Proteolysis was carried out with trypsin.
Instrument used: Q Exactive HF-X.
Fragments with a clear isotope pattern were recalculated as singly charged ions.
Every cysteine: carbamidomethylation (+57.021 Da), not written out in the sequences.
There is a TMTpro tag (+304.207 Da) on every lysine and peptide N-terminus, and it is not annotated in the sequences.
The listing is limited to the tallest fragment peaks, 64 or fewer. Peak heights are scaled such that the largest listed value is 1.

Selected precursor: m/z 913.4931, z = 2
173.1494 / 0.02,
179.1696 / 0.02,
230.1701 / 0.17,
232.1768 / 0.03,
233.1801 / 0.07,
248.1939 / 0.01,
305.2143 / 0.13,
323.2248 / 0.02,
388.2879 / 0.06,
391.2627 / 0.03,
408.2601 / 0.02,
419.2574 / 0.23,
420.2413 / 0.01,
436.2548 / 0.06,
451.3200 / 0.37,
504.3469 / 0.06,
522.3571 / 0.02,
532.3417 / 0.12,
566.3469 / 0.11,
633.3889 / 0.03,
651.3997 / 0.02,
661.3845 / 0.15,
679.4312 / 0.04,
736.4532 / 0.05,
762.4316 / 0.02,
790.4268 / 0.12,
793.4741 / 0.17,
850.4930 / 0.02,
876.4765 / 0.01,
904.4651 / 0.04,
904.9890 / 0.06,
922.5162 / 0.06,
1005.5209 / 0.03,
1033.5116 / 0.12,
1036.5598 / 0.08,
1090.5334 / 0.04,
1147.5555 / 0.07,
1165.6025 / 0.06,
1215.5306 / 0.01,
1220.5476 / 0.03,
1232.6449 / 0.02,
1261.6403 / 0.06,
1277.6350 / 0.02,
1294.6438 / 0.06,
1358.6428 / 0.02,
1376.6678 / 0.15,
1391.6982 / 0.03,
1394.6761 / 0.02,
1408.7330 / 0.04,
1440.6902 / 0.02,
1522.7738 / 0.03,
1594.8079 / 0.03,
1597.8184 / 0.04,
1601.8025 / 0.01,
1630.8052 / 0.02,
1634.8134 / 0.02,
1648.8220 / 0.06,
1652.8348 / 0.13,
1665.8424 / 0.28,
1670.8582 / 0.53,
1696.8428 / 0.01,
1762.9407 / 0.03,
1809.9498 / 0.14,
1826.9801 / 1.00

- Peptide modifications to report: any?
  No reportable modification.

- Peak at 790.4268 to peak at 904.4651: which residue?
  The match is asparagine (N): gap 114.0383, residue mass 114.0429.

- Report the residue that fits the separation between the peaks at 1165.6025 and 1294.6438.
  The spacing of 129.0413 matches glutamate (E), whose residue mass is 129.0426.

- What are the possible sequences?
  NIEENEGGLDK, near certain

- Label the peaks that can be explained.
  305.2143 tag ion, 391.2627 a1, 419.2574 b1, 451.3200 y1, 504.3469 a2, 532.3417 b2, 566.3469 y2, 633.3889 a3, 661.3845 b3, 679.4312 y3, 736.4532 y4, 762.4316 a4, 790.4268 b4, 793.4741 y5, 876.4765 a5, 904.4651 b5, 922.5162 y6, 1005.5209 a6, 1033.5116 b6, 1036.5598 y7, 1090.5334 b7, 1147.5555 b8, 1165.6025 y8, 1294.6438 y9, 1358.6428 b10-NH3

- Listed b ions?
  b1, b2, b3, b4, b5, b6, b7 and b8.

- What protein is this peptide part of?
  1,4-alpha-glucan-branching enzyme-like isoform X1 (LOC103052779, A0A9F2R7C5), residues 41 to 51.

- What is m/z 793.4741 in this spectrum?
  The annotation at m/z 793.4741 is y5, which stands for the last 5 residues (GGLDK), charge 1+.